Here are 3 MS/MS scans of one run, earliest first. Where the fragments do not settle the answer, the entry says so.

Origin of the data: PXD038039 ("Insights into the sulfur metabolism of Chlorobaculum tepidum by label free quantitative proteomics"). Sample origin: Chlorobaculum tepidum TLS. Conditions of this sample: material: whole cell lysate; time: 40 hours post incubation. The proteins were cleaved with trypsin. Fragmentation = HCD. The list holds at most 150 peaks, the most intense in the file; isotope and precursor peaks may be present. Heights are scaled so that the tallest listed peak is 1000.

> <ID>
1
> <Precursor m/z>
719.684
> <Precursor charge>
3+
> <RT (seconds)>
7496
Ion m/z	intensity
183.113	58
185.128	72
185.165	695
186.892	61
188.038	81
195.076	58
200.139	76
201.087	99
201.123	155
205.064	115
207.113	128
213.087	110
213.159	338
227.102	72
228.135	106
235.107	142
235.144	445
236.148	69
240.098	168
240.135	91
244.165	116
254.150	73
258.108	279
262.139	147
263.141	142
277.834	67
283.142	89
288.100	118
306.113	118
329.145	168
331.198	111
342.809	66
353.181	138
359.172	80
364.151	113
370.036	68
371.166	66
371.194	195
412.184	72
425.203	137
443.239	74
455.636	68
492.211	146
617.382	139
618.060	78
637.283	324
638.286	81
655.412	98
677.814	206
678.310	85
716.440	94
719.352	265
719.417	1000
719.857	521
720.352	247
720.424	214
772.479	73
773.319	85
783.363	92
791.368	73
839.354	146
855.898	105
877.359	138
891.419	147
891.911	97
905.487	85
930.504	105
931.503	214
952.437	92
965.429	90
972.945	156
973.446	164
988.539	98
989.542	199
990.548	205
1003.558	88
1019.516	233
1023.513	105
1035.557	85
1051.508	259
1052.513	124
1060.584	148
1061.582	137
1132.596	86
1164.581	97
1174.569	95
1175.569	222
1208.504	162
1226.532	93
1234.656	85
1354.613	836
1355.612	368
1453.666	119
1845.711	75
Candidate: VLYAEQVPEIVQEPDYDK with a sodium ion in place of a proton (+21.982 Da) (unlocalised)
Posterior probability: 90%
Measured neutral mass: 2156.030 Da
Ions assigned: 185.17 a2, 213.16 b2, 262.14 y2, 329.15 AEQ internal, 364.15 YAE internal, 425.20 y3, 492.21 YAEQ internal, 637.28 y5, 638.29 y5+i, 677.81 y11(2+), 678.31 y11(2+)+i, 791.37 y13(2+), 855.90 y14(2+), 877.36 y7-17, 891.42 y15(2+), 972.95 y16(2+), 973.45 y16(2+)+i, 1023.51 a9, 1051.51 b9, 1052.51 b9+i, 1164.58 b10, 1354.61 y11, 1355.61 y11+i

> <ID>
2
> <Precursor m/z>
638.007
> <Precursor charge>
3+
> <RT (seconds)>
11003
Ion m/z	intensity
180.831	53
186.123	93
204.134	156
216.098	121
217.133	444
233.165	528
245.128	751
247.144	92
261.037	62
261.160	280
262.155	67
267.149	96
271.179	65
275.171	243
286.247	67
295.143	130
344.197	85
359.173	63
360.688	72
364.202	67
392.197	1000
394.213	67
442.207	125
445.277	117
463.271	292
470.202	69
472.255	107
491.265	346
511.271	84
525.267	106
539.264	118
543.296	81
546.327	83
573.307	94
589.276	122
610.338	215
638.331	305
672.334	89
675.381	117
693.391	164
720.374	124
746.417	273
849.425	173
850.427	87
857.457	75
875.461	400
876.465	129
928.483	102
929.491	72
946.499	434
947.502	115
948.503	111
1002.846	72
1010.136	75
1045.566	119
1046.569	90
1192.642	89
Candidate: unassigned
Measured neutral mass: 1910.999 Da

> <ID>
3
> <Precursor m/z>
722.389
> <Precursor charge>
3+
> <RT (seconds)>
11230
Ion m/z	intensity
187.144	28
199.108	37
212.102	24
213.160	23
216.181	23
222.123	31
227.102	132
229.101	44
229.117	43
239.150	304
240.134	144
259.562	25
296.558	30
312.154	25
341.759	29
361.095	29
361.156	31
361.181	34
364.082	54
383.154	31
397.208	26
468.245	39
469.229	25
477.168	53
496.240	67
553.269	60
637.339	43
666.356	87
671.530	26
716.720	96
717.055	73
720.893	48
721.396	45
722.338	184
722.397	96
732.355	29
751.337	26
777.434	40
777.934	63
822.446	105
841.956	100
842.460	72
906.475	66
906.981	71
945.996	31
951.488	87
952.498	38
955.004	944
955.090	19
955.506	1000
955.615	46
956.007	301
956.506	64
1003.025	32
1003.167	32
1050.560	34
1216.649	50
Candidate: QKPEELAAILVEGVLSGAYR, carrying a sodium ion in place of a proton (+21.982 Da) at an undetermined site
Posterior probability: 40%
Measured neutral mass: 2164.145 Da
Ions assigned: 199.11 PE-28 internal, 213.16 LV internal, 227.10 PE internal, 229.12 VE internal, 239.15 b2-18, 240.13 b2-17, 553.27 y5, 666.36 y6, 716.72 p-17(3+), 717.06 p-17(3+)+i, 822.45 y8, 841.96 y16(2+), 842.46 y16(2+)+i, 906.48 y17(2+), 906.98 y17(2+)+i, 946.00 y18-18(2+), 951.49 y9, 952.50 y9+i, 955.00 y18(2+), 955.51 y18(2+)+i, 956.01 y18(2+)+2i, 956.51 y18(2+)+3i, 1050.56 y10